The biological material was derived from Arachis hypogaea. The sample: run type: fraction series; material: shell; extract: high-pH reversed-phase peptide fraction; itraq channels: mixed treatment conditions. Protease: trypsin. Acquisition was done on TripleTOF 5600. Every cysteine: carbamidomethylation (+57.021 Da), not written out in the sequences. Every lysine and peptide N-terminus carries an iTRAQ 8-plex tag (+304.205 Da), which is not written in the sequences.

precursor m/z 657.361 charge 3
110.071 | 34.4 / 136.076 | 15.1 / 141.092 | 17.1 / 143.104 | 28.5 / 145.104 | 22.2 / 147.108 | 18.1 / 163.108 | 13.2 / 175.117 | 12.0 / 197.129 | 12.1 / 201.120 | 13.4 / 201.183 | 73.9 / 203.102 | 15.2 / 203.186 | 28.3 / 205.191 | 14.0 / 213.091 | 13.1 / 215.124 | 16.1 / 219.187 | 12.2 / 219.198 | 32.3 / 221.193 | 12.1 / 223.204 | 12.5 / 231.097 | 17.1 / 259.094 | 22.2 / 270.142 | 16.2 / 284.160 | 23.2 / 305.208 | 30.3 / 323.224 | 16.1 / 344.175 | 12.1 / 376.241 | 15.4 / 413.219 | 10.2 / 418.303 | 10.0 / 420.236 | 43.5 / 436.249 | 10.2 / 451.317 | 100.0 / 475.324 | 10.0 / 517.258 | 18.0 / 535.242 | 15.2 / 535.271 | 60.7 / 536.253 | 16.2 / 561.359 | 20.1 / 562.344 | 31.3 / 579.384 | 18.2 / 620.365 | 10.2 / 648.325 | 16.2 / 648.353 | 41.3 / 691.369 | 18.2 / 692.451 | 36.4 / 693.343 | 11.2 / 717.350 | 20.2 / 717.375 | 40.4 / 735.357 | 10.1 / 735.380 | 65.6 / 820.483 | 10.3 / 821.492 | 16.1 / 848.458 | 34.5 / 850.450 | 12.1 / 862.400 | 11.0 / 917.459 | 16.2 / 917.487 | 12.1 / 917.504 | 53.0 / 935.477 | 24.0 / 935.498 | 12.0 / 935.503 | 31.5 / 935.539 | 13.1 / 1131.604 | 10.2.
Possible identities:
1. DDISLSITELQK - very strong
Formula: C72[13C]14H148N20[15N]2O29; Monoisotopic mass: 1969.1193 Da; Explained intensity: 42%; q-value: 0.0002; From protein: ATP synthase subunit gamma (Ahy_A10g047851, A0A445B3M2); Protein's organism: Arachis hypogaea; Observed mass: 1969.061 Da
Fragment annotation: 305.208 [cleaved tag], 344.175 [ITE internal], 420.236 [b1], 451.317 [y1], 517.258 [b2-H2O], 535.271 [b2], 561.359 [y2-H2O], 562.344 [y2-NH3], 579.384 [y2], 620.365 [a3], 648.353 [b3], 692.451 [y3], 717.375 [b4-H2O], 735.380 [b4], 821.492 [y4], 848.458 [b5], 917.487 [b6-H2O], 935.498 [b6], 1131.604 [b8-H2O]